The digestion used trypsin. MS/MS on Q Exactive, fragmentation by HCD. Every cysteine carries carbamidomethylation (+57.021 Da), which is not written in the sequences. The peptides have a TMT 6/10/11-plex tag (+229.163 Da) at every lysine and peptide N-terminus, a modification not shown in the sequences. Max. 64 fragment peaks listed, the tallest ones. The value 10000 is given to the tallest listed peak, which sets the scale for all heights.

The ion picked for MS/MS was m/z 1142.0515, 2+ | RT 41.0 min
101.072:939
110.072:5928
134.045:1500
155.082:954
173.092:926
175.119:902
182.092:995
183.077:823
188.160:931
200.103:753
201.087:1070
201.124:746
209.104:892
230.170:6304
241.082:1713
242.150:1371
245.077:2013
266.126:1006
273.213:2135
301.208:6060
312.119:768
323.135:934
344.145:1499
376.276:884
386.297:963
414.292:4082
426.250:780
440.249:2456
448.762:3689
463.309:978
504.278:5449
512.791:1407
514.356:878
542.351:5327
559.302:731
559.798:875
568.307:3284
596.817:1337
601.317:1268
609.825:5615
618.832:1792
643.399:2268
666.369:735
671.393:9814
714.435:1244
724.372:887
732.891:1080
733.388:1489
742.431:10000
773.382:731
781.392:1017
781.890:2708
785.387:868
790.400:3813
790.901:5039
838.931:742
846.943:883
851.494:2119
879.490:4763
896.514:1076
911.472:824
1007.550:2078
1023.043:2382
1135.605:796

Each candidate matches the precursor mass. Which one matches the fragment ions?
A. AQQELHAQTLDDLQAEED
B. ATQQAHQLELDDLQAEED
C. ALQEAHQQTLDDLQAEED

C: ALQEAHQQTLDDLQAEED.

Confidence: 99%
Ions assigned: 101.072 (imm(Q)) | 110.072 (imm(H)) | 134.045 (y1) | 173.092 (internal EA-CO) | 183.077 (internal EA-H2O) | 200.103 (internal QA) | 201.087 (internal EA) | 209.104 (internal AH) | 230.170 (cleaved tag) | 242.150 (internal LQ) | 245.077 (y2-H2O) | 266.126 (internal HQ) | 273.213 (a1) | 301.208 (b1) | 344.145 (internal LDD) | 386.297 (a2) | 414.292 (b2) | 514.356 (a3) | 542.351 (b3) | 609.825 (b9-H2O++) | 618.832 (b9++) | 643.399 (a4) | 666.369 (b10-H2O++) | 671.393 (b4) | 714.435 (a5) | 724.372 (b11-NH3++) | 732.891 (b11++) | 733.388 (b11++ isotope) | 742.431 (b5) | 781.392 (b12-H2O++) | 781.890 (b12-NH3++) | 790.400 (b12++) | 790.901 (b12++ isotope) | 846.943 (b13++) | 851.494 (a6) | 879.490 (b6) | 1007.550 (b7) | 1135.605 (b8)